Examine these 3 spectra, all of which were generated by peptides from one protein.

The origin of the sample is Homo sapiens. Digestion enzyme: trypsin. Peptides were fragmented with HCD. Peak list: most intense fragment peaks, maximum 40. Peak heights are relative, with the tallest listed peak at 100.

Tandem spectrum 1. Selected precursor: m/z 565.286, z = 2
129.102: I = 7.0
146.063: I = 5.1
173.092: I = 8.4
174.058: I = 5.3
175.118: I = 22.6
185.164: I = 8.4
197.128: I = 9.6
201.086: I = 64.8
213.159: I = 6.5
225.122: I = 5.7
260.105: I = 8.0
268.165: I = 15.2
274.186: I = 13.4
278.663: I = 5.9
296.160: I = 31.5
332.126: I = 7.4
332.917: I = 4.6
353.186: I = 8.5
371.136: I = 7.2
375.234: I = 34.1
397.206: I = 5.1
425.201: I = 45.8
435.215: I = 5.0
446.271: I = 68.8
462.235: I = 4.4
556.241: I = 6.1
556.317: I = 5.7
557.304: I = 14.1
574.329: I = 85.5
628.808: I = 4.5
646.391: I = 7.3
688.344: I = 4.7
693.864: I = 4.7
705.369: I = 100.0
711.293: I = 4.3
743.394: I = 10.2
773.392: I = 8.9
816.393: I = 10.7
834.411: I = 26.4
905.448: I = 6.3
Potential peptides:
1) [Gln->pyro-Glu]-QLAEMQATVR (99%)
Labelled peaks: 175.118 is y1; 274.186 is y2; 375.234 is y3; 446.271 is y4; 574.329 is y5; 705.369 is y6; 353.186 is y6(2+); 834.411 is y7; 905.448 is y8; 225.122 is b2; 296.160 is b3; 425.201 is b4; 556.241 is b5; 556.317 is y5-H2O; 557.304 is y5-NH3; 278.663 is y5-H2O(2+); 688.344 is y6-NH3; 816.393 is y7-H2O; 197.128 is a2; 268.165 is a3; 397.206 is a4; 173.092 is internal AT; 201.086 is internal AE; 260.105 is internal MQ; 332.126 is internal AEM

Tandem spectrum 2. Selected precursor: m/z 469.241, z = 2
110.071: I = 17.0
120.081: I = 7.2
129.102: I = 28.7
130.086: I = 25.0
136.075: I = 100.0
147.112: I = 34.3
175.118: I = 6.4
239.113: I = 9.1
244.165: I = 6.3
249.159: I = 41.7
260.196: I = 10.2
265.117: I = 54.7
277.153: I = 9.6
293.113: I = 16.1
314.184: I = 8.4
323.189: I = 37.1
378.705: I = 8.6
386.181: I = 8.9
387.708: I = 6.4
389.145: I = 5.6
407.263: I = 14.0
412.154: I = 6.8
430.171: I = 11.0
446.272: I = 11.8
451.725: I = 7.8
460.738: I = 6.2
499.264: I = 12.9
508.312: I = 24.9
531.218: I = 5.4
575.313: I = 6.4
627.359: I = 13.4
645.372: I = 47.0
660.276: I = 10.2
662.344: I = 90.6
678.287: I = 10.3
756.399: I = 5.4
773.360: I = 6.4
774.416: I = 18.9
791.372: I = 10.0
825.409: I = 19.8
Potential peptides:
1) YEHTFLK (99%)
Labelled peaks: 147.112 is y1; 260.196 is y2; 407.263 is y3; 508.312 is y4; 645.372 is y5; 323.189 is y5(2+); 774.416 is y6; 387.708 is y6(2+); 293.113 is b2; 430.171 is b3; 531.218 is b4; 678.287 is b5; 791.372 is b6; 129.102 is y1-H2O; 130.086 is y1-NH3; 627.359 is y5-H2O; 314.184 is y5-H2O(2+); 756.399 is y6-H2O; 378.705 is y6-H2O(2+); 660.276 is b5-H2O; 773.360 is b6-H2O; 265.117 is a2; 239.113 is internal HT; 386.181 is internal HTF; 499.264 is internal HTFL; 110.071 is Imm-H; 120.081 is Imm-F; 136.075 is Imm-Y

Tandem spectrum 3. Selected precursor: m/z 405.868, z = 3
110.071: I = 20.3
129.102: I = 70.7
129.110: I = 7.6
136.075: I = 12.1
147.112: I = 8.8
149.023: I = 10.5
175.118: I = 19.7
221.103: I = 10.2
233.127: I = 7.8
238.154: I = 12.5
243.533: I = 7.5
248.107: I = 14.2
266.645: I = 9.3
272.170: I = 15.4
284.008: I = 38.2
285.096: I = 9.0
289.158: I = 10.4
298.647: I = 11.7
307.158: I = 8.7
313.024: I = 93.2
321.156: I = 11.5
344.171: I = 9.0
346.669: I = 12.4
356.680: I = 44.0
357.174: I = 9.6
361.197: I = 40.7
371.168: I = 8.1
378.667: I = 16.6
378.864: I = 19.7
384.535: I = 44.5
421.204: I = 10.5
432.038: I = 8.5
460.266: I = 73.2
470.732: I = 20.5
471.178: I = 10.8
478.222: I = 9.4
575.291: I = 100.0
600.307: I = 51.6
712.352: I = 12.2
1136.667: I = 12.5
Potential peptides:
1) M[Oxidation]KVEHDVWR (99%)
Labelled peaks: 175.118 is y1; 361.197 is y2; 460.266 is y3; 575.291 is y4; 712.352 is y5; 356.680 is y5(2+); 421.204 is y6(2+); 470.732 is y7(2+); 321.156 is b5(2+); 378.667 is b6(2+); 344.171 is y2-NH3; 384.535 is parent-CH4SO(3+); 110.071 is Imm-H

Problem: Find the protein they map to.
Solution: Centrosomal protein of 83 kDa (CEP83, Q9Y592).

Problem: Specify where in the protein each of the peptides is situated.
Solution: YEHTFLK (153-159), QLAEMQATVR (255-264), MKVEHDVWR (411-419).

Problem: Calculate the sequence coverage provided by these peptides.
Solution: The sequence coverage is 26 of 701 residues, equal to 4%.